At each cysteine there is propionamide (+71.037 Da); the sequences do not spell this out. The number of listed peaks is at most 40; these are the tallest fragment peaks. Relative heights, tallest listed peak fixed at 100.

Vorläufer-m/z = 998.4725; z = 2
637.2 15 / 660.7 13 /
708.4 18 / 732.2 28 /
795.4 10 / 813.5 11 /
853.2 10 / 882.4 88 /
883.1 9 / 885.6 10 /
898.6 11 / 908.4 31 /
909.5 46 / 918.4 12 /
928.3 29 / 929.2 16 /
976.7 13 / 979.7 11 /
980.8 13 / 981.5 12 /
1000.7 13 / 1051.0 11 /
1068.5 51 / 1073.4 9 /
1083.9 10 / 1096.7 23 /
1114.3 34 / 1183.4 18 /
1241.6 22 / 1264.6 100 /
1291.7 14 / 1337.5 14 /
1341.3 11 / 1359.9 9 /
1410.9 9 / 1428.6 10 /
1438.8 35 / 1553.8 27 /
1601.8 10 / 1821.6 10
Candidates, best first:
#1 VTEIDCPVSVSSAFEGER (99%)
Modifications: only the fixed ones
Backbone bonds with an ion: 11 of 17
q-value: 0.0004
Source protein: CO-methylating acetyl-CoA synthase (cdhC, A0A4P9CC37)
Location: 296-313
Species: Eubacterium maltosivorans
Observed mass: 1994.930 Da
Stretches of unproven order: V1-T2, E3-I4, P7-V8, F14-E17
Peak annotations: 637.2 -> y5 | 708.4 -> y6 | 795.4 -> y7 | 882.4 -> y8 | 981.5 -> y9 | 1068.5 -> y10 | 1264.6 -> y12 | 1438.8 -> y13 | 1553.8 -> y14 | 898.6 -> y16 2+ | 732.2 -> b6 | 928.3 -> b8 | 1114.3 -> b10 | 1359.9 -> b13 | 1821.6 -> b17 | 1096.7 -> b10-H2O | 929.2 -> b8 isotope

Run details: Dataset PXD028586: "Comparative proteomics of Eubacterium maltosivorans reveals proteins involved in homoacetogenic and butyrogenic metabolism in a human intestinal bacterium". Material from Eubacterium maltosivorans was analysed. The sample: material: cells; time: late exponential phase. Peptides were produced with trypsin as the protease. Peptides were fragmented with CID and the spectra were recorded on LTQ Orbitrap. Expect fragment mass errors of up to 0.5 m/z.